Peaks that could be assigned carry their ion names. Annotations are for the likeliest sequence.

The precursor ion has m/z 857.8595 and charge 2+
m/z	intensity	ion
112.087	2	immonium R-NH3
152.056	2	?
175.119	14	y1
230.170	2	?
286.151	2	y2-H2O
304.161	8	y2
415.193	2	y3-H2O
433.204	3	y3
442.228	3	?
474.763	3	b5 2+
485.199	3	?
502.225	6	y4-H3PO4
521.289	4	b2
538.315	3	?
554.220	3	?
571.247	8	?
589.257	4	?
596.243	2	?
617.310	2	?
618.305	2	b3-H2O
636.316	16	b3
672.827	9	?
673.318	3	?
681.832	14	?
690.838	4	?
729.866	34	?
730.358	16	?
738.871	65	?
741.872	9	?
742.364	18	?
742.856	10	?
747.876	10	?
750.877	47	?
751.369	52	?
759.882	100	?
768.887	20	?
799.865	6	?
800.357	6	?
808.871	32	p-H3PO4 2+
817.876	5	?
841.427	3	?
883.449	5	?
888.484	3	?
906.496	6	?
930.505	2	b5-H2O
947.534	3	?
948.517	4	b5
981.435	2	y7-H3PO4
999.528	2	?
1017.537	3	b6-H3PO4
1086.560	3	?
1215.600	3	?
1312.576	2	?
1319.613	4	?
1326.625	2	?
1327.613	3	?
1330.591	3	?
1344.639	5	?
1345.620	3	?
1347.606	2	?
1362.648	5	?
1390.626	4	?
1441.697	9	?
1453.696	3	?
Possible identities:
- (+304.21)-SEDRRS(+79.97)S(+79.97)EER (confidence 0.99)
Modified residues: a TMTpro tag on the N-terminus, phosphorylation on S6 and phosphorylation on S7
Chemical formula: C54[13C]7H106N20[15N]2O31P2
Monoisotopic mass: 1713.7045 Da
Mass error: -0.0 ppm
Matched intensity: 16%
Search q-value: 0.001
Source protein: Putative RNA-binding protein Luc7-like 2 (Luc7l2, Q7TNC4)
Residues: 378-387

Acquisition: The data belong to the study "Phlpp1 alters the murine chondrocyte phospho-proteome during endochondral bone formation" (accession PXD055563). Source organism: Mus musculus. Experimental condition: material: chondrocytes; extract: phosphopeptide enriched (Fe-NTA); fraction: 07. For digestion, trypsin was used. Analysis was carried out on Orbitrap Fusion Lumos.